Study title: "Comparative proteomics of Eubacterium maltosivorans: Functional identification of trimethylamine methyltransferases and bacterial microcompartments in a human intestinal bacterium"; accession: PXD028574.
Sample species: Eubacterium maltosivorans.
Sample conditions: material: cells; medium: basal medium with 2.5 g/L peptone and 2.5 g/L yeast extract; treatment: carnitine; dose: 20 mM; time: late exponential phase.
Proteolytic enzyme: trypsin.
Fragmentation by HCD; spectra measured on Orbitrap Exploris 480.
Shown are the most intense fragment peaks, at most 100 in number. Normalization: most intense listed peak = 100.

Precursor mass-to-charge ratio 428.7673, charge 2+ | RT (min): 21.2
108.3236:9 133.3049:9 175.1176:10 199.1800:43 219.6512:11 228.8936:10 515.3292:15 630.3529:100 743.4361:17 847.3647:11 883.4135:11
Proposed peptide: LIDVLQR - 0.99
PTMs: none
Chemical formula: C38H69N11O11
Monoisotopic mass: 855.5178 Da
Mass error: +2.6 ppm
Share of listed intensity explained: 75%
Bonds covered: 4 of 6
Source protein: UvrABC system protein A (uvrA, A0A4V1GLW6)
Observed mass: 855.520 Da
Fragment assignments:
630.3529: y5
199.1800: a2
743.4361: y6
515.3292: y4
175.1176: y1